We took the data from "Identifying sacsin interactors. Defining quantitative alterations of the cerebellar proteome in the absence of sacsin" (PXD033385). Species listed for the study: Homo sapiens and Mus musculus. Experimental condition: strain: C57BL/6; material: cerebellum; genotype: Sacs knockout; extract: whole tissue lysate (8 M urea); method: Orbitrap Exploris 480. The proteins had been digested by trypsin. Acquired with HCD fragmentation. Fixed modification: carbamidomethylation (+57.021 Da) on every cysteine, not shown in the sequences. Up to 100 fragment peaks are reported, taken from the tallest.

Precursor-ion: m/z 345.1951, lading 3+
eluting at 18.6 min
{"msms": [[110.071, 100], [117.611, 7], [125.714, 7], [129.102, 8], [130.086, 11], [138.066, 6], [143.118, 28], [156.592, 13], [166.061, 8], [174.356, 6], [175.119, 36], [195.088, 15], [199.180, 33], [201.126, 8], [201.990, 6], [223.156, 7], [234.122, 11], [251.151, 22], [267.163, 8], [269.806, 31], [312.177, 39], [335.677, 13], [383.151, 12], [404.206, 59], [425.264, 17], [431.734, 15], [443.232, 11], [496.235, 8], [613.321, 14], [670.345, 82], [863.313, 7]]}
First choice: ILHGGMIHR
Confidence: 99%
Molecular formula: C45H76N16O10S
Calculated mass: 1032.5651 Da
Precursor error: -1.6 ppm
Cleavages seen: 6 of 8
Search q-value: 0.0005
Order taken from the database: G5-M6
Assigned peaks:
110.071 → Imm-H
156.592 → y2++
175.119 → y1
195.088 → int. HG
199.180 → a2
223.156 → int. LH-CO
251.151 → int. LH
269.806 → y7+++
312.177 → y2
335.677 → y6++
383.151 → int. HGGM
404.206 → y7++
425.264 → y3
613.321 → y5
670.345 → y6